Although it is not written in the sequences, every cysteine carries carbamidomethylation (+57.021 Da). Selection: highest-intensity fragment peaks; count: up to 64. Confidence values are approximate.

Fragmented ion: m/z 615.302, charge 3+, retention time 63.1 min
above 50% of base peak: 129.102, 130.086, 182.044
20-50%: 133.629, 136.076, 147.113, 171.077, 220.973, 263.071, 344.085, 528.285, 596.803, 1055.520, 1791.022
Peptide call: DM(+15.99)YLLHHEEIESLAK [probable]
Share of listed intensity explained: 48%
Backbone bonds with an ion: 4 of 14
Protein: Saccharopine dehydrogenase (lys1, A0A0H2ZP94)
Residues: 244-258
Residues whose order the peaks leave open: D1-M2, Y3-L5, H7-A14
Marked peaks: y1-H2O 129.102 | y1-NH3 130.086 | imm(Y) 136.076 | y1 147.113 | b2 263.071 | y10(2+) 596.803 | y9 1055.520

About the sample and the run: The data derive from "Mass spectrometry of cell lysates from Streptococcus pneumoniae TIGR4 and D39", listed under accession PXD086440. The study's record names Streptococcus pneumoniae TIGR4 and Streptococcus pneumoniae D39. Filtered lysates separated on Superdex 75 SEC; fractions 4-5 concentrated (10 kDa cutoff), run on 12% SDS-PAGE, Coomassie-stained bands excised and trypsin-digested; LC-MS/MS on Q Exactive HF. Sample conditions: strain: TIGR4; genotype: wild type; material: cell lysate; extract: size-exclusion fractions 4-5, >10 kDa, SDS-PAGE band. The digestion used trypsin. Instrument used: Q Exactive HF.